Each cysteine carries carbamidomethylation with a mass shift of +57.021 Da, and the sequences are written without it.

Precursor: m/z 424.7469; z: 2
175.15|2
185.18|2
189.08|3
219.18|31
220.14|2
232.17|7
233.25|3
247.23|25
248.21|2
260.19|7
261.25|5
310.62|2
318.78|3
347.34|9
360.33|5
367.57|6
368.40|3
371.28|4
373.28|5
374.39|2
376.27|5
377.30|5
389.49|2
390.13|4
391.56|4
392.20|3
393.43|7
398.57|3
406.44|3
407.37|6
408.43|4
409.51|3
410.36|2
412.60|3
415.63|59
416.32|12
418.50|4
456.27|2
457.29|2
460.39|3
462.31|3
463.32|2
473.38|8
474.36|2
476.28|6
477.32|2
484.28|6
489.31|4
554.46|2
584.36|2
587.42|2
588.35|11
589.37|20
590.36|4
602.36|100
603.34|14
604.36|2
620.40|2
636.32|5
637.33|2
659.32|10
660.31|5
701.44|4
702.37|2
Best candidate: FVELVNK (confidence 0.99)
PTMs: none; Theoretical neutral mass: 847.4804 Da; Mass error: -1.3 ppm; Share of listed intensity explained: 57%; Cleavages seen: 5 of 6; Observed mass: 847.479 Da
Marked peaks: 261.25 -> y2, 360.33 -> y3, 473.38 -> y4, 602.36 -> y5, 701.44 -> y6, 247.23 -> b2, 376.27 -> b3, 489.31 -> b4, 588.35 -> b5, 219.18 -> a2, 415.63 -> precursor-H2O 2+, 474.36 -> y4 13C, 603.34 -> y5 13C

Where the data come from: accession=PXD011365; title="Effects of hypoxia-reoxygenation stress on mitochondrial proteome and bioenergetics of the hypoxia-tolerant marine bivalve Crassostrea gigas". The sample was prepared from Magallana gigas. Enzyme: trypsin. The fragment scans are low resolution (about ±0.5 m/z).